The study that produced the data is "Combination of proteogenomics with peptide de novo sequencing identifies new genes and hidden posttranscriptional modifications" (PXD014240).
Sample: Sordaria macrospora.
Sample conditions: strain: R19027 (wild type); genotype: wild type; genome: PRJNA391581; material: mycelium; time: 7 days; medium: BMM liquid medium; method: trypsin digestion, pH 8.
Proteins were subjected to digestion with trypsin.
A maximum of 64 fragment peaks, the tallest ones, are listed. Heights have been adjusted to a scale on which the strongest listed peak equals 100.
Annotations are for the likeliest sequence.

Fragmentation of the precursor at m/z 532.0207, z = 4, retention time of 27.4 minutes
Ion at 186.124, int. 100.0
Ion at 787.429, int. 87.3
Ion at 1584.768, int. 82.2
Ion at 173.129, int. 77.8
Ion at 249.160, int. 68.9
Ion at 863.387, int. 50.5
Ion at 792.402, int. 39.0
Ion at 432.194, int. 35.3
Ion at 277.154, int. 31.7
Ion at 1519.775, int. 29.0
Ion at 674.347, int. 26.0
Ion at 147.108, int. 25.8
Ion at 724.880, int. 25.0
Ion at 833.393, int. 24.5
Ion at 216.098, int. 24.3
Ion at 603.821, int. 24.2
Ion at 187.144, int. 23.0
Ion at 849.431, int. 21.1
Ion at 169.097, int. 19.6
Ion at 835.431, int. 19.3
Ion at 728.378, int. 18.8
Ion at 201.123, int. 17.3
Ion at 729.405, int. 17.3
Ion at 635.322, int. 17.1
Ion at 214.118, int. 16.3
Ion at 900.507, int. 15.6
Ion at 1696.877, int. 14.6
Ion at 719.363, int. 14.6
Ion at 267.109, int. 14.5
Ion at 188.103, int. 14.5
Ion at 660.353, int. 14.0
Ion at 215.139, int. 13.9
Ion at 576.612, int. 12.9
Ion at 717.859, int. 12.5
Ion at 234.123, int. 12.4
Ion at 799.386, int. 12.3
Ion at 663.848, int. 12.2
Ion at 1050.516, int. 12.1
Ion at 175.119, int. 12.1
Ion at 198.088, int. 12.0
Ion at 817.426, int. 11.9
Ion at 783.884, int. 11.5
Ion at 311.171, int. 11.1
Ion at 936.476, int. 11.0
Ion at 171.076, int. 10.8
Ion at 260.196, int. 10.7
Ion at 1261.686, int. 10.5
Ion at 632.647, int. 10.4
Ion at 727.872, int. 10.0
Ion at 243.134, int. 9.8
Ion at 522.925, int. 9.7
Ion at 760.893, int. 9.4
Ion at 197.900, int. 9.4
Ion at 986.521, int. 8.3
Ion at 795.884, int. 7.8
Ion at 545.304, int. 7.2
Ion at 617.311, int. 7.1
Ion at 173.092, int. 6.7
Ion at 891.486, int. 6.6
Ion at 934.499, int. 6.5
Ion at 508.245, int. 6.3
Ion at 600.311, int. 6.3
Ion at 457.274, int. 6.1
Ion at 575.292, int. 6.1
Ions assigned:
186.124	a2
214.118	b2
260.196	y2
575.292	y5-NH3
719.363	y12-NH3²⁺
727.872	y12²⁺
783.884	y13-NH3²⁺
792.402	y13²⁺
817.426	y7-H2O
835.431	y7
936.476	y8
986.521	y9-CH4SO
1050.516	y9
1261.686	y11-CH4SO
1519.775	y13-CH4SO
1696.877	y14
Hits:
- NVNTIEEFKNTDKNAM[Oxidation]IK: 90%
Modified residues: oxidation on M16 | Precursor mass error: +0.7 ppm | Matched intensity: 24% | Backbone bonds with an ion: 8 of 17